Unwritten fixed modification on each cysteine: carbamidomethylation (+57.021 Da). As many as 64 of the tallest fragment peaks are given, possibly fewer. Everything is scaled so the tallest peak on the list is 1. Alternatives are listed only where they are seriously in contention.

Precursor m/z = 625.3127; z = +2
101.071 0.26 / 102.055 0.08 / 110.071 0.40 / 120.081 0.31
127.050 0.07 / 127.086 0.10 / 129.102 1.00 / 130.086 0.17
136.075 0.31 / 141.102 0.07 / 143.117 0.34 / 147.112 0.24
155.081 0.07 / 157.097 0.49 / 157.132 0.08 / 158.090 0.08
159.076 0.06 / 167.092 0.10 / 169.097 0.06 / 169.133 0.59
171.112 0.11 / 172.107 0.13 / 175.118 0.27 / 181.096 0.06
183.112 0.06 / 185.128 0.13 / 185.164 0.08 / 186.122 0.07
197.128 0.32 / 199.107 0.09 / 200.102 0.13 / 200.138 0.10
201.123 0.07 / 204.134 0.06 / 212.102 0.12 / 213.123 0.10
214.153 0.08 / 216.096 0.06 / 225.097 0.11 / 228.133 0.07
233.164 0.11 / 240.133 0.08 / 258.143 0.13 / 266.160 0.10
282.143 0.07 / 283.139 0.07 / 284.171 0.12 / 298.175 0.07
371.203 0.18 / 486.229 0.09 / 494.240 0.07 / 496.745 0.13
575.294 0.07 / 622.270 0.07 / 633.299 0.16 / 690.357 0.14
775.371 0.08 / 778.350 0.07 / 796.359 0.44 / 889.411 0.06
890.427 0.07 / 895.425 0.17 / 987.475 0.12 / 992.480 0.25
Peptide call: GVTPVYFDSHK
Confidence: 0.99
Theoretical neutral mass: 1248.6139 Da | Precursor neutral mass: 1248.611 Da
Annotation:
mz,ion
110.071,H immonium
120.081,F immonium
129.102,a2
130.086,y1-NH3
136.075,Y immonium
147.112,y1
157.097,b2
169.133,internal PV-CO
171.112,internal TP-CO
181.096,internal TP-H2O
183.112,internal VT-H2O
197.128,internal PV
199.107,internal TP
201.123,internal VT
225.097,internal SH
240.133,b3-H2O
258.143,b3
266.160,y2-H2O
284.171,y2
298.175,internal VTP
371.203,y3
486.229,y4
496.745,y8++
633.299,y5
778.350,y6-H2O
796.359,y6
895.425,y7
992.480,y8

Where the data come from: Protease: trypsin. Fragment spectra were generated by HCD and measured on Q Exactive HF.